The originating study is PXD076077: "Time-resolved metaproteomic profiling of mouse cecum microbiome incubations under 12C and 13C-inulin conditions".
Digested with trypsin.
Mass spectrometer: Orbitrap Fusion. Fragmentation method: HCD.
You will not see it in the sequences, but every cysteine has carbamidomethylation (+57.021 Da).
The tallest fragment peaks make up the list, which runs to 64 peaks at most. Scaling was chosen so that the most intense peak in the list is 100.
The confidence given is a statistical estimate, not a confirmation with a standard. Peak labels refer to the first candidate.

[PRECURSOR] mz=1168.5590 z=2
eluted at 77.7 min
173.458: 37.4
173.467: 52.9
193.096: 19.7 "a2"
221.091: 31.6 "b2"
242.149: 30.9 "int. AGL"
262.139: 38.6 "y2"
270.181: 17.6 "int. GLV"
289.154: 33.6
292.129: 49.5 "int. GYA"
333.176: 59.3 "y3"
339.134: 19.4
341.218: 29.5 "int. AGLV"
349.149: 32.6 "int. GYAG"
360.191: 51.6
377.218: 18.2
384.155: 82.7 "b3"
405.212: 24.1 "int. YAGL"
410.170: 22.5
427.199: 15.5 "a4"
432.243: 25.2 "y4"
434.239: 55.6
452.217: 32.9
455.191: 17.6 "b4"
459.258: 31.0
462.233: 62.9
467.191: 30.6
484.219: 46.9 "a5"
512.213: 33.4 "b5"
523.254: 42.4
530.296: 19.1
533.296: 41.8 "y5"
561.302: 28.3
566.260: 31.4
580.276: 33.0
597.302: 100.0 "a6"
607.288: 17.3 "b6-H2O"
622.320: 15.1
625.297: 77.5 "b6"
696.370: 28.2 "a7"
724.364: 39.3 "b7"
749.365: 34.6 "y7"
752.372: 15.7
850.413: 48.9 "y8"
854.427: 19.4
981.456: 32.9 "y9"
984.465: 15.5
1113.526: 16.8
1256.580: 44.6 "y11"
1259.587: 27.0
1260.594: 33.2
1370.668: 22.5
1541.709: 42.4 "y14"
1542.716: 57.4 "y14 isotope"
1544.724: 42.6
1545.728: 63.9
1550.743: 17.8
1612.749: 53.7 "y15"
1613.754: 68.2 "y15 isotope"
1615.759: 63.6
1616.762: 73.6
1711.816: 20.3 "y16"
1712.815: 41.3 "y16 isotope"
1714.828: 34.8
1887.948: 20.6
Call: YGYAGLVAGDIFQMTSETVADK (confidence 99%)
Modified residues: none
Formula: C104H158N24O35S
Monoisotopic mass: 2335.1042 Da
Precursor error: -0.3 ppm
Share of listed intensity explained: 55%
Backbone bonds with an ion: 15 of 21
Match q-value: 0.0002